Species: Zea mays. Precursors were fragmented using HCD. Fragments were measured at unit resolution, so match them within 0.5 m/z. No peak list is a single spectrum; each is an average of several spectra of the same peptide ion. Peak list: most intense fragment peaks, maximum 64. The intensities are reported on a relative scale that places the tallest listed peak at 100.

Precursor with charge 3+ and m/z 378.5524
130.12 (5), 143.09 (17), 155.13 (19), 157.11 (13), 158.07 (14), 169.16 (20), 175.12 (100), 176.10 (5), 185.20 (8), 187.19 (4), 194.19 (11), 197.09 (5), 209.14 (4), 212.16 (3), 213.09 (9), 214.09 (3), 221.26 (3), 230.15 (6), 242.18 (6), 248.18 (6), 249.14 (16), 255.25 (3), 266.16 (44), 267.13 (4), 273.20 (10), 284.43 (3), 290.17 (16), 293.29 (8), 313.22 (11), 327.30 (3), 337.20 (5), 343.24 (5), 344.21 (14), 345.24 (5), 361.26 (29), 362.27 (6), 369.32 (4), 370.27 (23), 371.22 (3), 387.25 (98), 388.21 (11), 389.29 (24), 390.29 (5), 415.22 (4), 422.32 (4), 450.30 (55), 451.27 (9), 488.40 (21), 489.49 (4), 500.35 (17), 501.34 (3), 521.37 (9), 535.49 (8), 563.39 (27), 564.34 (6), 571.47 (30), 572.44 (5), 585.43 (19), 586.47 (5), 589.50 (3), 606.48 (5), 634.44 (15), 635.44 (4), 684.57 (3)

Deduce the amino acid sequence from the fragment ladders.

From precursor m/z 378.5524 and charge 3+, the neutral mass comes to 1132.635 Da.

The y series goes from the C-terminus, and its starting value is water plus a proton (19.018):
y1 175.12: +156.10 = R
y2 290.17: +115.05 = D
y3 387.25: +97.08 = P
y4 500.35: +113.10 = L/I
y5 571.47: +71.12 = A
y6 684.57: +113.10 = L/I
Remainder from the last y ion to MH+: 449.07 = a gap, not read here

b series (read from the N-terminus; start 1.007, a proton):
b2 266.16: +265.15 = a gap that could be H + K/Q
b4 450.30: +184.14 = a gap that could be A + L/I, or P + S
b5 563.39: +113.09 = L/I
b6 634.44: +71.05 = A

That gives [265.15 Da][184.14 Da]LALPDR; these steps do not settle the rest. L stands for leucine or isoleucine, which have the same mass.

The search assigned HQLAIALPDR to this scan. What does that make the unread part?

The gap of 265.15 is HQ, calculated 265.117.
The gap of 184.14 is LA, calculated 184.121.
Total: 1132.635 Da calculated, 1132.635 Da from the precursor.

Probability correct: 0.99
Ion assignments: 175.12 [y1] | 194.19 [y3^2] | 248.18 [b2-H2O] | 249.14 [b2-NH3] | 266.16 [b2] | 273.20 [y2-NH3 or b5-H2O^2] | 290.17 [y2] | 361.26 [b3-H2O] | 370.27 [y3-NH3] | 371.22 [y3-NH3 iso1] | 387.25 [y3] | 388.21 [y3 iso1] | 450.30 [b4] | 451.27 [b4 iso1] | 500.35 [y4] | 501.34 [y4 iso1] | 563.39 [b5] | 564.34 [b5 iso1] | 571.47 [y5] | 572.44 [y5 iso1] | 634.44 [b6] | 635.44 [b6 iso1] | 684.57 [y6]